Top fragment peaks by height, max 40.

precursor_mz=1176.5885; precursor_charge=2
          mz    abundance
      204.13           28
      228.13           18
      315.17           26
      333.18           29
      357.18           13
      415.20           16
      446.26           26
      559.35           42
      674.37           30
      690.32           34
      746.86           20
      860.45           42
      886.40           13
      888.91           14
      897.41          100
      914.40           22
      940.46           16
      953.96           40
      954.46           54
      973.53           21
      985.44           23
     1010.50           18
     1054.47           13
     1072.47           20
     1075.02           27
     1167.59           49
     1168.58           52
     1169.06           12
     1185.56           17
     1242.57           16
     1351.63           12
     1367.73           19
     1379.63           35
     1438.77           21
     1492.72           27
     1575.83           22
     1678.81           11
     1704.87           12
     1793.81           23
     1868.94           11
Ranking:
  LNEQYEHASIH[Carbamidomethyl]LWDLLEGK - likely
Neutral mass: 2351.162 Da
Ion assignments: y2 (204.13); y3 (333.18); y4 (446.26); y5 (559.35); y6 (674.37); y7 (860.45); y8 (973.53); y11 (1367.73); y12 (1438.77); y13 (1575.83); y14 (1704.87); b2 (228.13); b3 (357.18); b7 (914.40); b8 (985.44); b9 (1072.47); b10 (1185.56); b11 (1379.63); b11++ (690.32); b12 (1492.72); b12++ (746.86); b13 (1678.81); b14 (1793.81); b14++ (897.41); b15++ (953.96); b16++ (1010.50); b17++ (1075.02); y3-H2O (315.17); b14-NH3++ (888.91); a7 (886.40); a11 (1351.63); precursor-H2O++ (1167.59); int. LWD (415.20); b15++ iso1 (954.46)

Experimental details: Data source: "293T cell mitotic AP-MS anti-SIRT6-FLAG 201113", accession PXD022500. Taxon: Homo sapiens. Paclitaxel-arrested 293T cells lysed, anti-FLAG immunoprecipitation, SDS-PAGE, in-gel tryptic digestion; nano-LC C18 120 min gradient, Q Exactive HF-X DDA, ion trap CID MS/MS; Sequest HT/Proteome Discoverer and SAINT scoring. Sample details: strain: HEK293T; material: cells; treatment: paclitaxel (mitotic arrest); time: mitosis; medium: DMEM with 10% fetal bovine serum; extract: anti-FLAG immunoprecipitation, in-gel digest. Protein cleavage by trypsin. The experiment used HCD for fragmentation.